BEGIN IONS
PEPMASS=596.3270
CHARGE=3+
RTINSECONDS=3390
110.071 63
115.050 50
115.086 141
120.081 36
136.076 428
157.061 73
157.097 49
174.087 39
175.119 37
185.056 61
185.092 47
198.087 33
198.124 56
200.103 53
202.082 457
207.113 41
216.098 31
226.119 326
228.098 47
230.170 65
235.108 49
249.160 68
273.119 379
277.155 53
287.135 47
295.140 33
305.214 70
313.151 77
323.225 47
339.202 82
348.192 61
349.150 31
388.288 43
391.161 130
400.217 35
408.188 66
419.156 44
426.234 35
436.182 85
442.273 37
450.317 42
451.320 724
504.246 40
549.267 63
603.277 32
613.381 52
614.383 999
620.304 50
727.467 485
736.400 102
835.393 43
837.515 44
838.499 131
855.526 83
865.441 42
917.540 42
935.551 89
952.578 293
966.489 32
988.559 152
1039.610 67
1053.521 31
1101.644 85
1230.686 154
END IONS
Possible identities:
- SNAYLAQSPQLYK(+304.21): 0.99
Chemical formula: C75[13C]7H128N18[15N]2O24
Theoretical neutral mass: 1785.9586 Da
Error: +0.3 ppm
Explained intensity: 79%
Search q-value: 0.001
Protein: Aspartate--tRNA ligase, cytoplasmic (Dars1, P15178)
Protein's organism: Rattus norvegicus
Fragment assignments: y1 = 451.320, y2 = 614.383, y3 = 727.467, y4 = 855.526, y5 = 952.578, y6 = 1039.610, b2 = 202.082, b3 = 273.119, b4 = 436.182, b5 = 549.267, b6 = 620.304, b8 = 835.393, y4-H2O = 837.515, y4-NH3 = 838.499, y5-NH3 = 935.551, b2-NH3 = 185.056, b4-NH3 = 419.156, b6-NH3 = 603.277, a2 = 174.087, a4 = 408.188, internal SP-CO = 157.097, internal SP = 185.092, internal QS-H2O = 198.087, internal PQ-CO = 198.124, internal AQ = 200.103, internal AY-CO = 207.113, internal QS = 216.098, internal PQ = 226.119, internal AY = 235.108, internal YL-CO = 249.160, internal YL = 277.155, internal AQS = 287.135, internal QSP-H2O = 295.140, internal QSP = 313.151, internal PQL = 339.202, internal AYL = 348.192, internal NAY = 349.150, internal LAQS = 400.217, internal SPQL = 426.234, imm Y = 136.076, intact tag = 305.214

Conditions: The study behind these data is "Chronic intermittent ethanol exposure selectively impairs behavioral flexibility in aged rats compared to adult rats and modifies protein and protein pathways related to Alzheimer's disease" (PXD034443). The specimen is from Rattus norvegicus. The sample: material: hippocampus; time: young adult (8 weeks old at start); tmt mix: ethanol gavage and water gavage rats; fraction: 24. Digestion of the proteins employed trypsin. The data come from Q Exactive HF.